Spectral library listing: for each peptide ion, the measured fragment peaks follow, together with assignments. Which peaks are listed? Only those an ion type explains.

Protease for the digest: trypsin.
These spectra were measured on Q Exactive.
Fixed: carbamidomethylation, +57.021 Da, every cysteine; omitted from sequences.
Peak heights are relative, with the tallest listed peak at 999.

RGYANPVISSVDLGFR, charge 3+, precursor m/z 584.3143
562.274, 999 "b5"; 235.108, 320 "YA internal"; 993.536, 278 "y9"; 880.454, 250 "y8"; 492.294, 208 "y4"; 120.081, 189 "imm. F"; 607.321, 94 "y5"; 758.392, 89 "b7"
136.076, 88 "imm. Y"; 175.119, 81 "y1"; 534.276, 69 "a5"; 448.230, 60 "b4"; 730.397, 59 "a7"; 793.419, 44 "y7"; 377.192, 26 "b3"; 229.119, 21 "DL internal"
158.093, 20 "y1-NH3"; 201.124, 19 "IS internal"; 706.381, 19 "y6"; 175.073, 18 "SS internal"; 330.167, 17 "b6^2"; 362.181, 15 "y3-NH3"; 157.109, 13 "y1-H2O"; 171.112, 13 "LG internal"
186.086, 11 "AN internal"; 147.077, 11 "SS-CO internal"
Match probability: 99%

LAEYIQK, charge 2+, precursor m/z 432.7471
157.134, 999 "a2"; 258.145, 867 "y2-NH3"; 136.076, 807 "imm. Y"; 364.151, 687 "AEY internal"; 129.103, 615 "y1-H2O"; 257.161, 539 "y2-H2O"; 201.088, 437 "AE internal"; 185.129, 437 "b2"
275.172, 436 "y2"; 293.114, 387 "EY internal"; 147.113, 330 "y1"; 265.119, 321 "EY-CO internal"; 130.087, 294 "y1-NH3"; 751.403, 283 "y6"; 249.161, 276 "YI-CO internal"; 242.150, 268 "IQ internal"
680.367, 253 "y5"; 388.258, 223 "y3"; 551.324, 213 "y4"; 101.070, 203 "imm. Q"; 102.056, 151 "imm. E"; 173.093, 134 "AE-CO internal"; 277.155, 104 "YI internal"; 275.103, 75 "EY-H2O internal"
477.236, 70 "b4"; 449.238, 62 "a4"; 314.171, 49 "b3"; 406.199, 48 "EYI internal"; 662.349, 36 "y5-H2O"; 388.188, 35 "EYI-H2O internal"; 405.213, 27 "YIQ internal"
Match probability: 98%